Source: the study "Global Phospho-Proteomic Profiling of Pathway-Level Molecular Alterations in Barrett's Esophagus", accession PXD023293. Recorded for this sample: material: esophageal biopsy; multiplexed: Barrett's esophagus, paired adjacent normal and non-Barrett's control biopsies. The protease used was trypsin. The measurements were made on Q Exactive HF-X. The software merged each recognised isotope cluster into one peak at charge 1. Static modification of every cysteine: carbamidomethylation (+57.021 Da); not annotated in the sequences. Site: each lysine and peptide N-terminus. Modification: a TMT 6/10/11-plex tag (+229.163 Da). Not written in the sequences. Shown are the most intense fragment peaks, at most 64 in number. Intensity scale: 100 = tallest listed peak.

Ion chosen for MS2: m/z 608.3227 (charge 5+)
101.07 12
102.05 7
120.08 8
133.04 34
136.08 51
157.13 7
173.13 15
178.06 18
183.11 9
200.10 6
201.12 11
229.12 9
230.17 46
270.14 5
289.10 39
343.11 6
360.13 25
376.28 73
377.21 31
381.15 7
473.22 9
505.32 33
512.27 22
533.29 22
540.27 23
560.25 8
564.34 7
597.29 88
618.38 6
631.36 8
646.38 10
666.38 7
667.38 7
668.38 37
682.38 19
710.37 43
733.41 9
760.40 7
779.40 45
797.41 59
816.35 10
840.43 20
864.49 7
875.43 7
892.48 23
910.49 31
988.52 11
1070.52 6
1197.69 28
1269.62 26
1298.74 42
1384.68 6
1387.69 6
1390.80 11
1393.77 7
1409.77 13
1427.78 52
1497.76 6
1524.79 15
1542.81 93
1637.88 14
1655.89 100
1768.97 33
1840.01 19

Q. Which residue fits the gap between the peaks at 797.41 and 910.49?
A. Gap 113.08: leucine or isoleucine (L/I), residue mass 113.08.

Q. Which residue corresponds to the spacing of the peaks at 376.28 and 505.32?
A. Gap 129.04: glutamate (E), residue mass 129.04.

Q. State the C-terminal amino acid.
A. That is lysine (K).

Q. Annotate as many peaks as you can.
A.
376.28	y1
505.32	y2
668.38	y3
840.43	y5
1197.69	y6
1298.74	y7
1427.78	y8
1542.81	y9
1655.89	y10
1768.97	y11
1840.01	y12
377.21	b1
540.27	b2
597.29	b3
710.37	b4
797.41	b5
910.49	b6
1070.52	b7
1269.62	b9
1409.77	y8-H2O
1524.79	y9-H2O
1637.88	y10-H2O
533.29	b3-CH4SO
646.38	b4-CH4SO
733.41	b5-CH4SO
779.40	b5-H2O
892.48	b6-H2O
512.27	a2
682.38	a4
173.13	internal IS-CO
183.11	internal IS-H2O
200.10	internal QA
201.12	internal IS
229.12	internal LD
289.10	internal CQ
360.13	internal CQA
473.22	internal LCQA
631.36	internal TKGD
101.07	Imm-Q
102.05	Imm-E
133.04	Imm-C(cam)
136.08	Imm-Y
230.17	cleaved tag

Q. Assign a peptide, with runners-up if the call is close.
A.
#1 M(ox)YGISLCQAILDETKGDYEK (0.99)

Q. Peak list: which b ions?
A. b1, b2, b3, b4, b5, b6, b7 and b9.

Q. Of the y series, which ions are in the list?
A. y1, y2, y3, y5, y6, y7, y8, y9, y10, y11 and y12.

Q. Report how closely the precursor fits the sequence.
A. Calculated m/z 608.3224 implies an error of +0.5 ppm.